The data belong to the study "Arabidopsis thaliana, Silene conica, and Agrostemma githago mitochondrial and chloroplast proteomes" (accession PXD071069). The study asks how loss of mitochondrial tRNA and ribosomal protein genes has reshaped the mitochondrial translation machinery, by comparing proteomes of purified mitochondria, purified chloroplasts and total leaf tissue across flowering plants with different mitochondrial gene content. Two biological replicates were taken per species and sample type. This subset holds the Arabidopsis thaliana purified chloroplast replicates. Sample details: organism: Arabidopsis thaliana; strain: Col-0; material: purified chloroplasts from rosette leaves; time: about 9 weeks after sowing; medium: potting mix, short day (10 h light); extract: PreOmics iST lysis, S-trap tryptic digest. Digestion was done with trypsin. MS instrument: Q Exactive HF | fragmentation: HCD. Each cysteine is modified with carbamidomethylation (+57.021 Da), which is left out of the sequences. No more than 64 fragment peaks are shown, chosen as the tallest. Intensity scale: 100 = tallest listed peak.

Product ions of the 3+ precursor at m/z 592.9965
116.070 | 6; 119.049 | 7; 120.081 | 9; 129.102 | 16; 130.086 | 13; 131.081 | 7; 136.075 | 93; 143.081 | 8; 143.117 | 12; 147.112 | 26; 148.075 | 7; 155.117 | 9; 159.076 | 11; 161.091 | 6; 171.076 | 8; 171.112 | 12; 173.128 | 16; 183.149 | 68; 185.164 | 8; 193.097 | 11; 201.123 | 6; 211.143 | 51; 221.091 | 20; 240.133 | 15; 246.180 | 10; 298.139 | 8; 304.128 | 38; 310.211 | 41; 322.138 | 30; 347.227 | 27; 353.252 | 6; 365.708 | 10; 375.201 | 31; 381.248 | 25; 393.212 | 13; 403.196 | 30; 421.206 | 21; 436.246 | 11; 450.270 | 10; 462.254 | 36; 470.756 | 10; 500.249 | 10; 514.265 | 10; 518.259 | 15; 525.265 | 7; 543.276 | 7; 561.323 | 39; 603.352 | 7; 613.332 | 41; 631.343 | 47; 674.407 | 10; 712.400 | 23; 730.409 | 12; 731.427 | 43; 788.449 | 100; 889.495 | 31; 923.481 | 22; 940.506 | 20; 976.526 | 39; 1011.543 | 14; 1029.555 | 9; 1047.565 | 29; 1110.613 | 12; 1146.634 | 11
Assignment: YGTVPIVASTGGLVDTVK (confident, 99%)
Elemental formula: C80H133N19O26 | Theoretical neutral mass: 1775.9669 Da | Error: +0.4 ppm | Precursor neutral mass: 1775.968 Da | Order not shown by the fragments: Y1-G2
What each peak is: {"y1-H2O": 129.10, "y1-NH3": 130.09, "int(GT-CO)": 131.08, "immonium Y": 136.08, "int(VA-CO)": 143.12, "y1": 147.11, "int(GT)": 159.08, "int(VA)": 171.11, "int(TV-CO)": 173.13, "int(PI-CO)": 183.15, "a2": 193.10, "int(TV)": 201.12, "int(PI)": 211.14, "b2": 221.09, "y2": 246.18, "b3-H2O": 304.13, "int(VPI)": 310.21, "b3": 322.14, "y3": 347.23, "int(PIVA)": 381.25, "a4": 393.21, "b4-H2O": 403.20, "b4": 421.21, "y9-H2O(2+)": 436.25, "y4": 462.25, "b5-H2O": 500.25, "b5": 518.26, "y5": 561.32, "a6": 603.35, "b6-H2O": 613.33, "b6": 631.34, "y6": 674.41, "b7-H2O": 712.40, "b7": 730.41, "y7": 731.43, "y8": 788.45, "y9": 889.50, "y10": 976.53, "y11-H2O": 1029.56, "y11": 1047.57, "y12": 1146.63}